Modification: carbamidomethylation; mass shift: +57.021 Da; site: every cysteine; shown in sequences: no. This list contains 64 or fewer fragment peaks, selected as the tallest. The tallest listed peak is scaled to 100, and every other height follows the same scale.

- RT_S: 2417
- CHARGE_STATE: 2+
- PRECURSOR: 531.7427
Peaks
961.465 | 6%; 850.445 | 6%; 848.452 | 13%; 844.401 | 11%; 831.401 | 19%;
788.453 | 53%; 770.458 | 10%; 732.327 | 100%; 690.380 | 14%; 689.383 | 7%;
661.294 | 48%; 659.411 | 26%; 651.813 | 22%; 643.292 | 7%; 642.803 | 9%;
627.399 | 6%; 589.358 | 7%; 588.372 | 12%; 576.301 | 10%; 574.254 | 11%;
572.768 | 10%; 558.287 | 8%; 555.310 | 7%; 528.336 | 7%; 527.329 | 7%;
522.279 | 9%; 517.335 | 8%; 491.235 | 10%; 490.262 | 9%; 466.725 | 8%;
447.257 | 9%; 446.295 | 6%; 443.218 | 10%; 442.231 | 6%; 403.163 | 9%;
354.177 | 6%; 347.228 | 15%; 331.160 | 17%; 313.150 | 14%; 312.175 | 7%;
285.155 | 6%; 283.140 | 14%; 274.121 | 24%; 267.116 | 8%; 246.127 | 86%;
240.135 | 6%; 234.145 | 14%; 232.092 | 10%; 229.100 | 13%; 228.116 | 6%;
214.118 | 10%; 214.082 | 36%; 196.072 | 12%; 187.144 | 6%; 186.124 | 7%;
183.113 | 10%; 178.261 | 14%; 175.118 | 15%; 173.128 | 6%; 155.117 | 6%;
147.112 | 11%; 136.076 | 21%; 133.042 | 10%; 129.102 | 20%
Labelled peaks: {"y1 +R": 175.118, "y2 +H": 312.175, "y3 +M": 443.218, "y4 +M": 574.254, "y5 +S": 661.294, "y6 +A": 732.327, "y7 +V": 831.401, "y8++ +T": 466.725, "b2 +(carb)-ST": 232.092, "b3 +V": 331.160, "b2-H2O": 214.082, "b3-H2O": 313.150}
Possible identities: {"(carb)-STVASMMHR": 0.90}
Chemical formula: C41H71N15O14S2; Monoisotopic mass: 1061.4746 Da; Intensity explained: 31%; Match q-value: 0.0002; Measured neutral mass: 1061.471 Da

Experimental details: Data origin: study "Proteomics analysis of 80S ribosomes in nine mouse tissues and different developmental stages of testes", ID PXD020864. The sample was taken from Mus musculus. Sample details: material: brain; time: adult; extract: 80S ribosome (monosome) proteins. Cleavage enzyme: trypsin. Acquisition details: instrument Orbitrap Fusion Lumos, fragmentation HCD.